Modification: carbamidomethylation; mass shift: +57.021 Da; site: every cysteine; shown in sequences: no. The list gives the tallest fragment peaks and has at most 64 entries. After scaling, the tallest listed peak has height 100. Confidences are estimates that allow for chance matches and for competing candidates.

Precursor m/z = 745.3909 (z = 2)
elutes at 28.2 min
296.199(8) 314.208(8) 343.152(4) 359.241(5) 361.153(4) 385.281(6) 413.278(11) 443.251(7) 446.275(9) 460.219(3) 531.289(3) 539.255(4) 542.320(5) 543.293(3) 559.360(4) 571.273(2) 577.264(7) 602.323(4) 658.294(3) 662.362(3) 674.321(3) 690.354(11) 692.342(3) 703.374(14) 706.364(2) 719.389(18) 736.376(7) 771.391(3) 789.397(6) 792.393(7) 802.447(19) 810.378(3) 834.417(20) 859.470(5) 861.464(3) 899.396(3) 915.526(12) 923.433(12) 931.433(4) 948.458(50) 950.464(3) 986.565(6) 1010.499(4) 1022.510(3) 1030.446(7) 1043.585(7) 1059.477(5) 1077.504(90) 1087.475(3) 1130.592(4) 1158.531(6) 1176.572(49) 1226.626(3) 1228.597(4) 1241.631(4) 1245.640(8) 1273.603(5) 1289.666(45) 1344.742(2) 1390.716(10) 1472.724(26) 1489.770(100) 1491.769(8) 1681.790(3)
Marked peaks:
ion	m/z
b3-H2O+	296.199
b3+	314.208
y3+	359.241
int(CLS)	361.153
a4+	385.281
b4+	413.278
int(TLVE)	443.251
y4+	446.275
y9++	539.255
b5+	542.320
y5+	559.360
y6+	719.389
b7+	771.391
y7+	834.417
y8+	948.458
y9+	1077.504
y10+	1176.572
y11+	1289.666
y12+	1390.716
p+	1489.770
Top candidate: VTLVENDCLSAIR
Match probability: 99%
Modified residues: only the fixed ones
Chemical formula: C62H108N18O22S
Theoretical neutral mass: 1488.7606 Da
Observed mass: 1488.767 Da
Stretches of unproven order: A11-R13

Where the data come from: The sample comes from Phytophthora nicotianae. Conditions of this sample: material: zoospore flagella membrane fraction; time: zoospore stage; medium: V8 liquid medium, then 2% water agar for 7 days, zoospores released in water; extract: membrane-enriched (Mem-PER), SDS-PAGE gel band in-gel tryptic digest. Digestion: trypsin. Data were collected on timsTOF Pro.